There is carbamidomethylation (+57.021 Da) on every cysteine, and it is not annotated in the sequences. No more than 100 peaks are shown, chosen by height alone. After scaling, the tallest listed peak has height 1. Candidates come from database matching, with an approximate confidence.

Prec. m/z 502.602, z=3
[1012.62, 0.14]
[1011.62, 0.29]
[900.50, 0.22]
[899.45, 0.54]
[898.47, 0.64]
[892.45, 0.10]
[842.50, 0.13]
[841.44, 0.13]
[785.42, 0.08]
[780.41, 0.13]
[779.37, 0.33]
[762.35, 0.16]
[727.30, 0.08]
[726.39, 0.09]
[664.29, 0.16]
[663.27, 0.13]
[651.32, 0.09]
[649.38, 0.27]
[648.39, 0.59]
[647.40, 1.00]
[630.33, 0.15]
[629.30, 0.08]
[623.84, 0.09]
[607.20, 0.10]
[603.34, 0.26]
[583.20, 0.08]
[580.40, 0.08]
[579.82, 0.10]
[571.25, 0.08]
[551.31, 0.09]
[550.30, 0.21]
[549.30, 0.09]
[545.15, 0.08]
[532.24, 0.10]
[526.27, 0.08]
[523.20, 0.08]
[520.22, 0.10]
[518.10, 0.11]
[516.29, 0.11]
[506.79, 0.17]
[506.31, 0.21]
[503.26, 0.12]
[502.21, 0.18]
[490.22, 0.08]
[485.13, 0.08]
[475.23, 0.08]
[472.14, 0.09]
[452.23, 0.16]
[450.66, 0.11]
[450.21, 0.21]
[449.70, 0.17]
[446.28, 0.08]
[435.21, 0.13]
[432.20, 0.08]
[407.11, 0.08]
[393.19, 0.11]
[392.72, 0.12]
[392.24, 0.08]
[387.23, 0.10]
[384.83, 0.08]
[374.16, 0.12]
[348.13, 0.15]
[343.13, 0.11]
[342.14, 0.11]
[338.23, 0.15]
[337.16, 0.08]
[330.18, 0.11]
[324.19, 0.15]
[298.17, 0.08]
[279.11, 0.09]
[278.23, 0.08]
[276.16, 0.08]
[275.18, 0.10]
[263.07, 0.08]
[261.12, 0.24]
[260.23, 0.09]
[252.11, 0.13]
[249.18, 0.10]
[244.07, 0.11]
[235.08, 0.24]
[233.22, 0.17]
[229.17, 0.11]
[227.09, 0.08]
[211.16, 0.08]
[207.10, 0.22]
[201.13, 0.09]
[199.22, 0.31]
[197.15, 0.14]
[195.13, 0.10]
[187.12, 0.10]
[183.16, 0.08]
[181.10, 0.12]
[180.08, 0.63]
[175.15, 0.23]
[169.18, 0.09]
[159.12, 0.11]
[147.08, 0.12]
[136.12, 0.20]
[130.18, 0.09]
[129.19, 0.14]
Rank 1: LM[+15.9949]SFIGGHPYLVR
Probability correct: 0.99
Alternative assignments: none
PTMs: oxidation on M2 | Calculated mass: 1504.7861 Da | Protein match: Serine/threonine protein kinase (Tery_1814, Q114K3) | Protein positions: 402-414 | Neutral mass: 1504.784 Da
Ion assignments: y(1) = 175.15, y(3) = 387.23, y(4) = 550.30, y(5) = 647.40, y(6)^2 = 392.72, y(7) = 841.44, y(8) = 898.47, y(8)^2 = 449.70, y(9) = 1011.62, y(9)^2 = 506.31, y(10)^2 = 579.82, b(2) = 261.12, b(3) = 348.13, y(5)-H2O = 629.30, y(5)-NH3 = 630.33, b(3)-H2O = 330.18, y(5)^2 or b(6)-H2O^2 = 324.19, Imm-Y = 136.12, y(4) isotope = 551.31, y(9) isotope = 1012.62

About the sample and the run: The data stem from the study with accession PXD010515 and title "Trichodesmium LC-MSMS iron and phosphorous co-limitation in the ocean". Source species: Trichodesmium erythraeum IMS101. Sample conditions: strain: IMS101. The protease here was trypsin. Instrument = Orbitrap Fusion. Fragment m/z values are accurate only to about 0.5.